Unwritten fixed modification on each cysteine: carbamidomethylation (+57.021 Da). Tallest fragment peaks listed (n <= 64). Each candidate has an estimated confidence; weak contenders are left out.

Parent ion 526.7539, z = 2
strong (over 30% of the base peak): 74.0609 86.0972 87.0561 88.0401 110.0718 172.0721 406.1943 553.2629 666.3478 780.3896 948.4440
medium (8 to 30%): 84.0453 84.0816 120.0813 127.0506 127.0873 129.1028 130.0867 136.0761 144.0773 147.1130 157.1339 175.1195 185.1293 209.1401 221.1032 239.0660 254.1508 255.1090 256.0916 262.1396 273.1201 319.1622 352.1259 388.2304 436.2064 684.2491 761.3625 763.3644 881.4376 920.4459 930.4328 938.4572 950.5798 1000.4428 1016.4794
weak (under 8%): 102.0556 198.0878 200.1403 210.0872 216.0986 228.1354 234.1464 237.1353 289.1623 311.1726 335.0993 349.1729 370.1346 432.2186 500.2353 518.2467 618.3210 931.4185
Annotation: 147.1130 = y1+ +K, 262.1396 = y2+ +D, 319.1622 = y3+ +G, 406.1943 = y4+ +S, 553.2629 = y5+ +F, 666.3478 = y6+ +L, 780.3896 = y7+ +N, 881.4376 = y8+ +T, 938.4572 = y9+ +G, 172.0721 = b2+ +NG, 273.1201 = b3+ +T, 129.1028 = y1-H2O+, 130.0867 = y1-NH3+, 763.3644 = y7-NH3+, 432.2186 = y8-H2O++, 920.4459 = y9-H2O+, 255.1090 = b3-H2O+, 256.0916 = b3-NH3+, 370.1346 = b4-NH3+, 87.0561 = a1+, 144.0773 = a2+, 518.2467 = p-NH3++, 198.0878 = TN-H2O internal, 200.1403 = NL-CO internal, 216.0986 = TN internal, 228.1354 = NL internal, 74.0609 = imm. T, 84.0816 = imm. K-NH3, 86.0972 = imm. L/I, 88.0401 = imm. D, 120.0813 = imm. F
Interpretation: NGTNLFSGDK [confident]
Molecular formula: C44H69N13O17
Calculated monoisotopic mass: 1051.4934 Da
Precursor mass error: -0.2 ppm
Explained intensity: 68%
Backbone bonds with an ion: 9 of 9
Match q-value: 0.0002
Precursor neutral mass: 1051.493 Da

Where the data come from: The origin of the sample is Enterobacter cloacae. The sample: strain: ATCC 23355; material: cell lysate; extract: streptavidin enrichment of click-labelled proteins. Protease used: trypsin. Data acquired on Q Exactive Plus. Charge deconvolution was applied to those fragments whose charge was readable.